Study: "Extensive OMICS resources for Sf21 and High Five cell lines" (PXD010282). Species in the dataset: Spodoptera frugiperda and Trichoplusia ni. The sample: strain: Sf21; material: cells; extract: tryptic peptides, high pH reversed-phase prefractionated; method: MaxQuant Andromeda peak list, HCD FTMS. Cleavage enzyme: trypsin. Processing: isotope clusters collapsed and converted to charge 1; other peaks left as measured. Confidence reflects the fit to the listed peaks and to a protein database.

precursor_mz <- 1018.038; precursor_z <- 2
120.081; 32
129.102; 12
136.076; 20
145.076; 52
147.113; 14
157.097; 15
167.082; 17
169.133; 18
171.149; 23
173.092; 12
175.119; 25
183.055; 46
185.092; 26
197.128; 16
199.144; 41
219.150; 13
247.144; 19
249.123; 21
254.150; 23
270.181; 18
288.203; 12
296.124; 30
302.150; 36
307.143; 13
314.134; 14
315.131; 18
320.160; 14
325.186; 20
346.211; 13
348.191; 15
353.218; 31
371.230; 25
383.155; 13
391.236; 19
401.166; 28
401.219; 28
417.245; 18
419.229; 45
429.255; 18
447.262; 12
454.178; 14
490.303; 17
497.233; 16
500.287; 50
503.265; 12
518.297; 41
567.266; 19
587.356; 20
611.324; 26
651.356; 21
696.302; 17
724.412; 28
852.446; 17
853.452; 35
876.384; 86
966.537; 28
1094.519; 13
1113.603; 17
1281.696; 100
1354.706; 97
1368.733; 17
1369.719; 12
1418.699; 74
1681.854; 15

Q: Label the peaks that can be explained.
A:
147.11,y1 +K
307.14,y2 +C[Carbamidomethyl]
454.18,y3 +M[Oxidation]
567.27,y4 +L
696.30,y5 +E
1094.52,y9
1418.70,y12 +PVQ
199.14,b2 +VV
270.18,b3 +A
371.23,b4 +T
518.30,b5 +F
1113.60,b11
129.10,y1-H2O
503.27,y4-CH4SO
1354.71,y12-CH4SO
353.22,b4-H2O
500.29,b5-H2O
171.15,a2
490.30,a5
302.15,int ATF-H2O
320.16,int ATF
325.19,int PVQ
348.19,int TFV
419.23,int VATF
497.23,int PVQGD
120.08,Imm-F

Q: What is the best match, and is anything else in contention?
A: VVATFVPVQGDLLELM[Oxidation]C[Carbamidomethyl]K, probability 0.99

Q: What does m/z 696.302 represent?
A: It is y5 at m/z 696.302: the last 5 residues (ELMCK), charge 1+.

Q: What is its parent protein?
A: RNA helicase (LOC118273943, A0A9R0DBL2, Spodoptera frugiperda), residues 168 to 185; it is shared, with other genes numbering 1.

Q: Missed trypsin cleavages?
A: None present.